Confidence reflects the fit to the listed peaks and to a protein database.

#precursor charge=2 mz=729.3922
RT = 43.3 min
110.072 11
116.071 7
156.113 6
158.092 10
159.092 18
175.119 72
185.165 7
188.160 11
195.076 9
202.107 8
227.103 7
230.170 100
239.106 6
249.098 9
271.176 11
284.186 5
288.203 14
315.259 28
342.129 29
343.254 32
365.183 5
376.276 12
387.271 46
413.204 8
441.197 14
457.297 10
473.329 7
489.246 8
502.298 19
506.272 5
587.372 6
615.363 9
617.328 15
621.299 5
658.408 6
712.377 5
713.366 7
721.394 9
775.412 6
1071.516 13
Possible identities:
  [+229.1629]-LNGTDPEDVIR (very strong)
Chemical formula: C59[13C]4H105N16[15N]O22; Calculated monoisotopic mass: 1456.7725 Da; Error: -1.8 ppm; Cleavages seen: 7 of 10; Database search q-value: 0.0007
Interpreted peaks:
110.072 11 unknown
116.071 7 unknown
156.113 6 unknown
158.092 10 y1-NH3
159.092 18 unknown
175.119 72 y1
185.165 7 unknown
188.160 11 unknown
195.076 9 unknown
202.107 8 unknown
227.103 7 int. PE
230.170 100 intact tag
239.106 6 unknown
249.098 9 unknown
271.176 11 y2-NH3
284.186 5 unknown
288.203 14 y2
315.259 28 a1
342.129 29 int. DPE
343.254 32 b1
365.183 5 unknown
376.276 12 unknown
387.271 46 y3
413.204 8 y7-H2O++
441.197 14 int. PEDV
457.297 10 b2
473.329 7 unknown
489.246 8 unknown
502.298 19 y4
506.272 5 unknown
587.372 6 a4
615.363 9 b4
617.328 15 unknown
621.299 5 unknown
658.408 6 unknown
712.377 5 b5-H2O
713.366 7 b5-NH3
721.394 9 unknown
775.412 6 unknown
1071.516 13 b8

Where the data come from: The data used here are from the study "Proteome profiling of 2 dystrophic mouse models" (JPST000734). The analysed material came from Mus musculus. Sample conditions: strain: C57BL/6 background; material: tibialis anterior muscle; health: mixed: healthy and Duchenne muscular dystrophy models; time: 16 weeks of age; multiplexed genotypes: wild type, mdx, mdx52 (3 mice each); fraction: IEF fraction 16. The enzyme used for digestion was trypsin. Spectra were acquired by HCD fragmentation; the instrument was Q Exactive.